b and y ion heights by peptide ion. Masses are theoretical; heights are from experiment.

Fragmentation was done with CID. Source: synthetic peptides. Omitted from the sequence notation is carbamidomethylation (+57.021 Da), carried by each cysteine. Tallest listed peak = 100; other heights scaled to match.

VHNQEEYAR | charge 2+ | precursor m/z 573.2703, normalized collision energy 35
(237.135,40) "b2+"
(334.156,3) "y5++"
(351.178,4) "b3+"
(409.219,4) "y3+"
(450.696,6) "b7++"
(479.236,9) "b4+"
(486.215,5) "b8++"
(523.736,60) "y8++"
(538.262,10) "y4+"
(608.279,8) "b5+"
(667.305,7) "y5+"
(737.321,4) "b6+"
(795.363,13) "y6+"
(900.385,2) "b7+"
(909.406,100) "y7+"
(971.422,5) "b8+"

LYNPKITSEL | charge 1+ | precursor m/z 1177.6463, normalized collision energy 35
(391.198,3) "b3+"
(488.250,2) "b4+"
(616.345,16) "b5+"
(690.403,6) "y6+"
(729.429,97) "b6+"
(787.456,100) "y7+"
(830.477,45) "b7+"
(901.499,23) "y8+"
(917.509,23) "b8+"
(1046.552,78) "b9+"
(1064.562,8) "y9+"

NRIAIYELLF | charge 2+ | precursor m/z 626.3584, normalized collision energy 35
(279.170,7) "y2+"
(392.254,2) "y3+"
(430.735,4) "b7++"
(455.272,1) "b4+"
(487.277,55) "b8++"
(521.297,7) "y4+"
(543.819,100) "b9++"
(568.357,10) "b5+"
(569.337,3) "y9++"
(684.360,6) "y5+"
(731.420,5) "b6+"
(860.462,7) "b7+"
(973.547,27) "b8+"
(1086.631,6) "b9+"

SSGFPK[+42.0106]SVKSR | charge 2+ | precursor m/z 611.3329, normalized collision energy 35
(175.119,1) "y1+"
(232.093,5) "b3+"
(262.151,5) "y2+"
(373.730,1) "y6++"
(379.161,6) "b4+"
(390.246,6) "y3+"
(422.256,66) "y7++"
(489.314,5) "y4+"
(495.790,17) "y8++"
(524.277,30) "b10++"
(567.817,7) "y10++"
(576.346,17) "y5+"
(646.320,3) "b6+"
(733.352,1) "b7+"
(746.452,6) "y6+"
(832.420,1) "b8+"
(843.505,100) "y7+"
(990.573,1) "y8+"
(1047.547,4) "b10+"

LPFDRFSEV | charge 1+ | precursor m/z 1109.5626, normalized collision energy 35
(358.213,1) "b3+"
(473.239,4) "b4+"
(629.341,21) "b5+"
(637.330,100) "y5+"
(752.357,14) "y6+"
(776.409,3) "b6+"
(863.441,8) "b7+"
(899.426,14) "y7+"
(992.484,88) "b8+"
(996.479,8) "y8+"

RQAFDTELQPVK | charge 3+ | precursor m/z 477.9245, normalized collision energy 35
(147.113,6) "y1+"
(292.692,4) "y5++"
(343.234,24) "y3+"
(356.204,4) "b3+"
(357.213,4) "y6++"
(360.177,10) "b6++"
(407.737,9) "y7++"
(424.698,21) "b7++"
(471.293,15) "y4+"
(503.272,3) "b4+"
(545.270,38) "b9++"
(584.377,28) "y5+"
(593.796,3) "b10++"
(618.299,6) "b5+"
(643.330,100) "b11++"
(713.419,6) "y6+"
(719.347,1) "b6+"
(814.467,1) "y7+"
(848.390,7) "b7+"

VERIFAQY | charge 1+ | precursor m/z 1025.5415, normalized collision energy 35
(385.219,13) "b3+"
(498.303,5) "b4+"
(528.245,3) "y4+"
(641.329,2) "y5+"
(645.372,8) "b5+"
(716.409,19) "b6+"
(797.430,100) "y6+"
(844.468,82) "b7+"
(926.473,3) "y7+"

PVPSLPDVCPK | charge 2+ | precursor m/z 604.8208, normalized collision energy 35
(197.128,3) "b2+"
(458.234,2) "y8++"
(494.297,4) "b5+"
(503.265,2) "y4+"
(506.760,100) "y9++"
(715.344,11) "y6+"
(828.428,1) "y7+"
(1012.513,28) "y9+"

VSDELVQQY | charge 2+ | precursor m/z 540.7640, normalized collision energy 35
(182.081,15) "y1+"
(187.108,1) "b2+"
(310.140,12) "y2+"
(431.177,4) "b4+"
(438.198,65) "y3+"
(643.330,100) "b6+"
(650.351,3) "y5+"
(771.388,10) "b7+"
(899.447,26) "b8+"

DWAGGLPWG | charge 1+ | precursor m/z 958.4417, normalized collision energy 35
(359.171,46) "y3+"
(472.255,3) "y4+"
(487.194,2) "b5+"
(529.277,2) "y5+"
(586.298,5) "y6+"
(600.278,100) "b6+"
(657.336,13) "y7+"
(697.330,5) "b7+"
(843.415,5) "y8+"
(883.410,44) "b8+"

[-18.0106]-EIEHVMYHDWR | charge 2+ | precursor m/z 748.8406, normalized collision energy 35
(361.198,100) "y2+"
(476.225,6) "y3+"
(491.225,35) "b4+"
(572.261,18) "y8++"
(590.293,30) "b5+"
(613.284,18) "y4+"
(636.783,4) "y9++"
(693.325,3) "y10++"
(721.334,25) "b6+"
(776.347,26) "y5+"
(884.397,16) "b7+"
(907.388,51) "y6+"
(1006.456,19) "y7+"
(1021.456,6) "b8+"
(1136.483,96) "b9+"
(1143.515,1) "y8+"
(1322.562,2) "b10+"

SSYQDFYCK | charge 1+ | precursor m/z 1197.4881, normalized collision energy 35
(466.193,5) "b4+"
(470.207,63) "y3+"
(581.220,17) "b5+"
(617.275,100) "y4+"
(728.289,14) "b6+"
(732.302,57) "y5+"
(860.361,22) "y6+"
(891.352,34) "b7+"
(1023.424,40) "y7+"
(1051.383,19) "b8+"
(1110.456,4) "y8+"

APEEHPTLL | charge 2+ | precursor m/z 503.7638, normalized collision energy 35
(169.097,4) "b2+"
(245.186,18) "y2+"
(298.140,3) "b3+"
(346.234,3) "y3+"
(381.674,15) "b7++"
(419.719,2) "y7++"
(427.182,4) "b4+"
(438.217,60) "b8++"
(443.286,45) "y4+"
(468.245,100) "y8++"
(564.241,44) "b5+"
(580.345,5) "y5+"
(661.294,2) "b6+"
(709.388,5) "y6+"
(762.342,24) "b7+"
(838.430,20) "y7+"
(875.426,28) "b8+"
(935.483,2) "y8+"